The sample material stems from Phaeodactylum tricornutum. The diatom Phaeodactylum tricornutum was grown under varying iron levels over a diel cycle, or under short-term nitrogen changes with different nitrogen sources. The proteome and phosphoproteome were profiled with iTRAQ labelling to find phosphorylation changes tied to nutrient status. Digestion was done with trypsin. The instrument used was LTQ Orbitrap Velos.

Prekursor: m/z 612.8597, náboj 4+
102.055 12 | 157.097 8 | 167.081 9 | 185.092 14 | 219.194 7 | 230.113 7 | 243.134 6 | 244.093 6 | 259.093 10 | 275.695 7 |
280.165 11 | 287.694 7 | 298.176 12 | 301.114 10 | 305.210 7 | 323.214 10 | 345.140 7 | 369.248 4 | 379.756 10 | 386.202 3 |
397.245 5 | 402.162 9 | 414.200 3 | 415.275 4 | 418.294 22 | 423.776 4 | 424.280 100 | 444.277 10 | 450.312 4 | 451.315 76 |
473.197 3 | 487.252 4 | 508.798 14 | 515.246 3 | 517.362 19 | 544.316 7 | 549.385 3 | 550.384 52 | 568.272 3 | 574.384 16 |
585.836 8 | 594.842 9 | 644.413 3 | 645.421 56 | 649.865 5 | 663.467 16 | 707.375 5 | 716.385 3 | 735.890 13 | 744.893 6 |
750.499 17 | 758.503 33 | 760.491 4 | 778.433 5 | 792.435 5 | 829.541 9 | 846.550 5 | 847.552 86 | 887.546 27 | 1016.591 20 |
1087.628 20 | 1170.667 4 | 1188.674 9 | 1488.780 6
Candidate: [+304.2054]-LVGALEEATQDGIPSLVK[+304.2054] (confidence 0.99)
Modifications: an iTRAQ 8-plex tag on the N-terminus and an iTRAQ 8-plex tag on K18; Chemical formula: C95[13C]14H186N26[15N]2O34; Calculated mass: 2447.4097 Da; Explained intensity: 81%; Bond coverage: 15 of 17; Measured neutral mass: 2447.410 Da
Peak identities:
- 102.055: Imm-E
- 157.097: internal-VG
- 167.081: internal-PS-18
- 185.092: internal-PS
- 230.113: internal-TQ
- 243.134: internal-LE
- 244.093: internal-QD
- 259.093: internal-EE
- 275.695: y2^2
- 280.165: internal-IPS-18
- 298.176: internal-IPS
- 301.114: internal-QDG
- 305.210: whole tag
- 345.140: internal-TQD
- 397.245: internal-PSLV
- 402.162: internal-TQDG
- 415.275: y5-18^2
- 418.294: b1
- 424.280: y5^2
- 451.315: y1
- 517.362: b2
- 550.384: y2
- 574.384: b3
- 645.421: b4
- 663.467: y3
- 750.499: y4
- 758.503: b5
- 829.541: y5-18
- 847.552: y5
- 887.546: b6
- 1016.591: b7
- 1087.628: b8
- 1170.667: b9-18
- 1188.674: b9
- 1488.780: b12